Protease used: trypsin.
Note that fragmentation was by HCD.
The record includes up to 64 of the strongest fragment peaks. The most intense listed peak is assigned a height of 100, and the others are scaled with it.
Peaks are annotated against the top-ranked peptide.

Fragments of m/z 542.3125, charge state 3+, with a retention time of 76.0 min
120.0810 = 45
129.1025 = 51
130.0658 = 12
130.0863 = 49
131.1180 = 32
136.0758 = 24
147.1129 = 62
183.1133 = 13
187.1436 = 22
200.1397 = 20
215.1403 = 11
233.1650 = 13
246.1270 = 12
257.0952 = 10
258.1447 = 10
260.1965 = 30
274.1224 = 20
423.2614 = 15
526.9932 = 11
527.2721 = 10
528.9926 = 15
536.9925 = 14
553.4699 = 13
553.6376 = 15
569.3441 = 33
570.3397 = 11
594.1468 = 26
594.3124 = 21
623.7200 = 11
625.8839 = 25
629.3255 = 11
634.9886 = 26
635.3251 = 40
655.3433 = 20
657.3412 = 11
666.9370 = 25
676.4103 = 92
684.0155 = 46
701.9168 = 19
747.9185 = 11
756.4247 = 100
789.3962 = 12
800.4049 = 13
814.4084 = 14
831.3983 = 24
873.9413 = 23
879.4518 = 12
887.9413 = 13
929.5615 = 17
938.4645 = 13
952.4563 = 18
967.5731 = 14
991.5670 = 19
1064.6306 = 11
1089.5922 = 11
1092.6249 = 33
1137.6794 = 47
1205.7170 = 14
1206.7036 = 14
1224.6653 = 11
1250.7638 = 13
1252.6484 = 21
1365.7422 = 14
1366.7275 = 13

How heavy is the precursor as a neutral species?
It comes to 1623.916 Da, via (m/z − 1.00728) × 3.

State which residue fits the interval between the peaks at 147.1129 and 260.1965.
A difference of 113.0836 is observed; it matches leucine or isoleucine (L/I), residue mass 113.0841.

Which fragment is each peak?
  147.1129 y1 +K
  260.1965 y2 +L
  423.2614 y3 +Y
  967.5731 y7
  1137.6794 y9 +GL
  569.3441 y9 2+
  1250.7638 y10 +L
  625.8839 y10 2+
  676.4103 y11 2+ +T
  756.4247 y12 2+ +C[Carbamidomethyl]
  274.1224 b2 +IC[Carbamidomethyl]
  1365.7422 b11
  129.1025 y1-H2O
  130.0863 y1-NH3
  747.9185 y12-NH3 2+
  246.1270 a2
  187.1436 internal TL-CO
  215.1403 internal TL
  120.0810 F immonium
  136.0758 Y immonium

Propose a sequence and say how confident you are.
IC[Carbamidomethyl]TLGLQRIFYLK, probability 0.99

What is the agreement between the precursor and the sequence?
Calculated m/z 542.3130 implies an error of -0.9 ppm.

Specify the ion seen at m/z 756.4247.
The identity of the m/z 756.4247 peak is y12 2+: the last 12 residues (CTLGLQRIFYLK), charge 2+.